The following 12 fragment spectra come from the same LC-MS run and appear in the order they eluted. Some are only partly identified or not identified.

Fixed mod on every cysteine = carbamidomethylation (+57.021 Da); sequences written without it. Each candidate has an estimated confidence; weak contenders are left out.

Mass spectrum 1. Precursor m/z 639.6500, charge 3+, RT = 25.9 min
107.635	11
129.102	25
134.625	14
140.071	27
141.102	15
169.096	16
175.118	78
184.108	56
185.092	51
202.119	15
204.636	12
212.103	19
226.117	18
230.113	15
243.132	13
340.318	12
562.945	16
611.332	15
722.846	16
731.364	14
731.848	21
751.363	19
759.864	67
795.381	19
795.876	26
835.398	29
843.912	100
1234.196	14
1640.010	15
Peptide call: QTPAGPETEEEPYRRR picked at isotope +1, 0.90
Formula: C80H126N26O29; Protein match: Metaxin-1 (MTX1, Q13505); Position in protein: 403-418
Identified fragments: int PA-CO (141.10) | int PA (169.10) | y1 (175.12) | a2 (202.12) | b2-H2O (212.10) | int PAG (226.12) | b2 (230.11) | y14+++ (562.95) | y11-NH3++ (722.85) | y11++ (731.36) | y12-NH3++ (751.36) | y12++ (759.86) | y13++ (795.38) | y13++ isotope (795.88) | y14-NH3++ (835.40) | y14++ (843.91)

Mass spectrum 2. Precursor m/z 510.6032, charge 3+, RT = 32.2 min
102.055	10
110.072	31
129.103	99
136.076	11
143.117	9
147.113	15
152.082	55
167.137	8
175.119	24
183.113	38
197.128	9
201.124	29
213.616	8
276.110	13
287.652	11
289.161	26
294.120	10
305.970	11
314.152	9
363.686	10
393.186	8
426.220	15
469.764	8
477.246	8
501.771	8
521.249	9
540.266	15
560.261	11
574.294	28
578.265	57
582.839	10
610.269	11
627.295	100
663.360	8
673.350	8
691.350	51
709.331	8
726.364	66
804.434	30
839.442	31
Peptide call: (ac)-HNVQGIIVSNHGGR, 0.90
Formula: C64H104N24O20; Precursor mass error: +1.2 ppm; Protein match: 2-Hydroxyacid oxidase 2 (HAO2, Q9NYQ3); Position in protein: 236-249
Identified fragments: imm. H (110.07) | a1 (152.08) | y1 (175.12) | y4++ (213.62) | b2-H2O (276.11) | y3 (289.16) | b2 (294.12) | y6++ (314.15) | y7++ (363.69) | b3 (393.19) | y4 (426.22) | b4 (521.25) | y5 (540.27) | b5-H2O (560.26) | b5 (578.27) | y6-NH3 (610.27) | y6 (627.30) | a6 (663.36) | b6 (691.35) | y7-NH3 (709.33) | y7 (726.36) | b7 (804.43) | y8 (839.44)

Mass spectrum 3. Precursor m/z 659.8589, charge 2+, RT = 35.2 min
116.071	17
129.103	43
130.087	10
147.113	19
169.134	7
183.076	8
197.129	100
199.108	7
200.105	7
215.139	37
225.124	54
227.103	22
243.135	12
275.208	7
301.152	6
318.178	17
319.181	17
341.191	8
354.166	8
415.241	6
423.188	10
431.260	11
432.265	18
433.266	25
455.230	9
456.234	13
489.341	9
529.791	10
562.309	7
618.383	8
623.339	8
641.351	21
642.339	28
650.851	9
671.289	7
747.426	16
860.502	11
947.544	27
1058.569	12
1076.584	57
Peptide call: (ac)-TVESLEETLKK, 0.80
Identified fragments: a1 (116.07) | y1-H2O (129.10) | y1-NH3 (130.09) | y1 (147.11) | a2 (215.14) | b2-H2O (225.12) | b2 (243.14) | y2 (275.21) | b3-H2O (354.17) | y4 (489.34) | y9-H2O++ (529.79) | y5 (618.38) | prec-H2O++ (650.85) | y6 (747.43) | y8 (947.54) | y9-H2O (1058.57) | y9 (1076.58)

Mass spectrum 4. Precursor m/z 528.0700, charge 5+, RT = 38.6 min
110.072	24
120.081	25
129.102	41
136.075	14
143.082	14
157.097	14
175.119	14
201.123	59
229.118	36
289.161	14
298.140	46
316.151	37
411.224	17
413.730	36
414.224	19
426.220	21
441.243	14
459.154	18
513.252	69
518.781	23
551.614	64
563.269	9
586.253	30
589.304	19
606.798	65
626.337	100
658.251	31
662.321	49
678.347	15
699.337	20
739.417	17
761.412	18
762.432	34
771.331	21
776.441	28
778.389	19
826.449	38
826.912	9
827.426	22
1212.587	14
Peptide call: APDMDQLVLPSKQPSSNKLHNCR picked at isotope +1, 0.90
Formula: C110H183N35O36S2; Protein match: Mitochondrial amidoxime reducing component 2 (MTARC2, Q969Z3); Position in protein: 127-149
Identified fragments: imm. H (110.07) | y1 (175.12) | y6++ (414.22) | int PSKQ (441.24) | int PDMD (459.15) | y14+++ (551.61) | y4 (586.25) | y15+++ (589.30) | y10++ (606.80) | b6 (658.25) | y11-NH3++ (662.32) | y5 (699.34) | b7 (771.33) | y13++ (778.39) | y14++ (826.91) | y6 (827.43) | y10 (1212.59)

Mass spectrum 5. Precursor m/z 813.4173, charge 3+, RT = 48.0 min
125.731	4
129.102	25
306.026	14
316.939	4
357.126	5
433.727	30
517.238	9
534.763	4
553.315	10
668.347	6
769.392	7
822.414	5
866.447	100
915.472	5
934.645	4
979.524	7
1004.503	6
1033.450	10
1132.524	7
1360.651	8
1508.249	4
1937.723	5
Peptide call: (ac)-AGGM(ox)ATTGKEAVLDVIPTDIHQR, 0.30
Identified fragments: b4-H2O (357.13) | y7++ (433.73) | b11++ (517.24) | y4 (553.32) | y5 (668.35) | y6 (769.39) | y7 (866.45) | y8 (979.52) | b11 (1033.45) | b12 (1132.52) | b14 (1360.65)

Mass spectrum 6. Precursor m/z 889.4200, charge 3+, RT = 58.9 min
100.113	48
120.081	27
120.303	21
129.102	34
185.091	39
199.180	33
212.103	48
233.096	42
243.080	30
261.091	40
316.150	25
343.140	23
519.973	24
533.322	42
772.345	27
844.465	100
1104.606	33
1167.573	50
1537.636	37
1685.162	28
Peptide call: EMAPN(deam)MAEWDQKELFPVDVMRK picked at isotope +1, 0.50 or EMAPNMAEWDQ(deam)KELFPVDVMRK picked at isotope +1, 0.10
Identified fragments under the best match: imm. F (120.08) | y1-H2O (129.10) | a2 (233.10) | b2-H2O (243.08) | b2 (261.09) | y4 (533.32) | y7 (844.47) | y9 (1104.61) | y19++ (1167.57)

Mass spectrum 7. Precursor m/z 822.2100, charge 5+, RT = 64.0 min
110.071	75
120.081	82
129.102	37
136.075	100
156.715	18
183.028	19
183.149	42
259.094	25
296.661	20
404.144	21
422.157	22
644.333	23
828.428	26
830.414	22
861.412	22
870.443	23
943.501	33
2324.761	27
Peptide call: EEYMLNNAVGSCQKPYVALIHGITM(ox)GGGVGLSVHGQFR picked at isotope +1, 0.45 or EEYM(ox)LNNAVGSCQKPYVALIHGITMGGGVGLSVHGQFR picked at isotope +1, 0.10
The site of the modification is ambiguous.
Identified fragments under the best match: imm. H (110.07) | imm. F (120.08) | imm. Y (136.08) | b2 (259.09) | b3-H2O (404.14) | b3 (422.16) | y5 (644.33) | y7 (830.41) | y8 (943.50)

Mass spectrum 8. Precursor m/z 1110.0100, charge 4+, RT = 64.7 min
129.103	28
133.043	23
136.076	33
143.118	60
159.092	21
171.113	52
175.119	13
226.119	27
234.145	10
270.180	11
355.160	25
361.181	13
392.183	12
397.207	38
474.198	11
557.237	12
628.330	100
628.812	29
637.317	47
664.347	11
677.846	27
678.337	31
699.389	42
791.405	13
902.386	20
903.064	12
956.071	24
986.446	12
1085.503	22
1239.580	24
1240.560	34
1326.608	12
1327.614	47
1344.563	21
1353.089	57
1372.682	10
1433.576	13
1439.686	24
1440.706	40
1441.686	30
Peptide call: AVVDKWPDFNTVVVCPQEQDMTDDLDHYTNTYQIYSK picked at isotope +2, 0.55
Identified fragments: y1-H2O (129.10) | imm. C(cam) (133.04) | imm. Y (136.08) | a2 (143.12) | imm. W (159.09) | b2 (171.11) | int PQ (226.12) | y2 (234.15) | b3 (270.18) | int PQE (355.16) | y3 (397.21) | int PDFN (474.20) | b11-NH3++ (628.81) | b11++ (637.32) | b12-H2O++ (677.85) | b12-NH3++ (678.34) | b6 (699.39) | y22+++ (902.39) | y22-NH3++ (1344.56) | y22++ (1353.09) | b12 (1372.68)

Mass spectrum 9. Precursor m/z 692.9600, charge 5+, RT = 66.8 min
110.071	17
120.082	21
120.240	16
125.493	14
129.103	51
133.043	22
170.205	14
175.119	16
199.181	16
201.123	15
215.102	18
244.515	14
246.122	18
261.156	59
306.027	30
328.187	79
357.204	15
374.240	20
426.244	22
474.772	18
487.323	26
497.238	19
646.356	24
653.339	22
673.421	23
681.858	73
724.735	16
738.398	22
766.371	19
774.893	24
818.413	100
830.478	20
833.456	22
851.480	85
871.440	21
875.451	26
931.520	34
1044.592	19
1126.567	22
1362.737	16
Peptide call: LKDHMLIPVSM(ox)SELEKVDGLLTCCSVLINK picked at isotope +2, 0.90
Formula: C149H256N38O47S4; Protein match: N(G),N(G)-dimethylarginine dimethylaminohydrolase 1 (DDAH1, O94760); Position in protein: 252-281
Identified fragments: imm. H (110.07) | y1-H2O (129.10) | imm. C(cam) (133.04) | y2 (261.16) | y3 (374.24) | b7++ (426.24) | b8++ (474.77) | y4 (487.32) | y6 (673.42) | b6 (738.40) | y7 (833.46) | b7 (851.48)

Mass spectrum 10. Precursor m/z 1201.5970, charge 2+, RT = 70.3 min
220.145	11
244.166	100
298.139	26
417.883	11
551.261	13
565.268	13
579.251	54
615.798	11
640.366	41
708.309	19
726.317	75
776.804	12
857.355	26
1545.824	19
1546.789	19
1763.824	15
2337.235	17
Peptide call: (ac)-LNDGHFMPVLGFGTYAPAEVPK, 0.40
Identified fragments: y2 (244.17) | int PAE (298.14) | b5 (579.25) | y6 (640.37) | b6-H2O (708.31) | b6 (726.32) | b7 (857.36) | y15 (1545.82)

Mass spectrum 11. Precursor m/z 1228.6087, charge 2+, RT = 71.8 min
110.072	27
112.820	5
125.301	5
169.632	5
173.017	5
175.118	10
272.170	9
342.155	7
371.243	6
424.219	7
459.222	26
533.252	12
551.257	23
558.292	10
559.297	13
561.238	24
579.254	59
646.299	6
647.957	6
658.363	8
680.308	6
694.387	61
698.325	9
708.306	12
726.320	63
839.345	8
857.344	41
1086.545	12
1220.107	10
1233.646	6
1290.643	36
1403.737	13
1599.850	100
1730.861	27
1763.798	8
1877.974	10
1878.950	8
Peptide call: (ac)-LNDGHFMPVLGFGTYAPPEVPR, 0.90
Formula: C114H166N28O31S; Precursor mass error: +1.4 ppm
Identified fragments: imm. H (110.07) | y1 (175.12) | y2 (272.17) | int GHF (342.16) | y3 (371.24) | a5 (551.26) | b5-H2O (561.24) | b5 (579.25) | y6 (694.39) | a6 (698.33) | b6-H2O (708.31) | b6 (726.32) | b7-H2O (839.35) | b7 (857.34) | y10 (1086.55) | prec-NH3++ (1220.11) | y11 (1233.65) | y12 (1290.64) | y13 (1403.74) | y15 (1599.85) | y16 (1730.86) | y17 (1877.97)

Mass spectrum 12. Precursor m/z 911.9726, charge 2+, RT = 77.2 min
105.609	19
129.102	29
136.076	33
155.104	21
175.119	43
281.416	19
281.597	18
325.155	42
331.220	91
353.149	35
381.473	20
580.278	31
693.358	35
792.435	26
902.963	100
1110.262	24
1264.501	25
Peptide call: (ac)-YFLNLVLVDEEDRR, 0.40
Identified fragments: imm. Y (136.08) | y1 (175.12) | a2 (325.16) | y2 (331.22) | b2 (353.15) | b4 (580.28) | b5 (693.36) | b6 (792.44) | prec-H2O++ (902.96)

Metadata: Taxonomy: Homo sapiens. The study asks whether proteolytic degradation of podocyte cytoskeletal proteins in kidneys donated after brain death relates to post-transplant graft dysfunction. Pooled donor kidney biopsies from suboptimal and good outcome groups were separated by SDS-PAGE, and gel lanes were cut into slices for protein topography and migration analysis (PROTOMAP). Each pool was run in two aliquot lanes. Recorded for this sample: run type: fraction series; material: kidney cortex biopsy, pooled; fraction: gel slice 16. Proteolytic enzyme: trypsin. Measurements were performed with Q Exactive HF as the instrument.